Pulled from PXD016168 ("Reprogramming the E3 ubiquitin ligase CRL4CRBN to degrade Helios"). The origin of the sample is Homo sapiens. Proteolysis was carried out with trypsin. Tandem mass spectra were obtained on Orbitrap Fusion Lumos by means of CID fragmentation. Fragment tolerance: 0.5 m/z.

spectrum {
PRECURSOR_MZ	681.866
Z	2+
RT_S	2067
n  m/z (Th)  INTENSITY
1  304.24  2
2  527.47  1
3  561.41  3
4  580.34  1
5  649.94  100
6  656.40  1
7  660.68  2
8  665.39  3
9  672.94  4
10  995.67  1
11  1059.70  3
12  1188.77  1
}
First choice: [TMT6plex]-ALLM[Oxidation]QQEER [strong]
Modified residues: a TMT 6/10/11-plex tag on the N-terminus and oxidation on M4; Chemical formula: C54[13C]4H100N15[15N]O19S; Calculated monoisotopic mass: 1361.7176 Da; Share of listed intensity explained: 12%; Bond coverage: 4 of 8; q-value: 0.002; Order taken from the database: A1-L3, M4-Q5, Q6-E7
Ions assigned: 304.24 [y2] | 561.41 [y4] | 527.47 [b3] | 1059.70 [b7] | 1188.77 [b8] | 672.94 [precursor-H2O 2+]